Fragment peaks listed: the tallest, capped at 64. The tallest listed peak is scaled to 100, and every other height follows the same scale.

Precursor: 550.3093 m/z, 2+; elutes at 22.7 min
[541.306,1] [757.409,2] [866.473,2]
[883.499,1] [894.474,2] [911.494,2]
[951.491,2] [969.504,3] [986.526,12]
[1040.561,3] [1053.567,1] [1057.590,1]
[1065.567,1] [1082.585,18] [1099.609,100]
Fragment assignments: 911.494 (b7+); 757.409 (b6-NH3+); 894.474 (b7-NH3+); 951.491 (b8-NH3+); 883.499 (a7+); 541.306 (precursor-H2O++); 1099.609 (precursor+)
Match: RVRFQSHGL - 60%
Precursor neutral mass: 1098.604 Da

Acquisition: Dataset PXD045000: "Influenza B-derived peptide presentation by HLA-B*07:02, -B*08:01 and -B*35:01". The material is from Homo sapiens. Sample details: strain: C1R.B*07:02; material: B-lymphoblastoid cells; genotype: transfected with HLA-B*07:02; treatment: uninfected; extract: HLA class I peptides immunopurified with W6/32 antibody; fraction: pool 3. The spectra come from peptides that were not subjected to protease digestion. Note that the instrument was Q Exactive.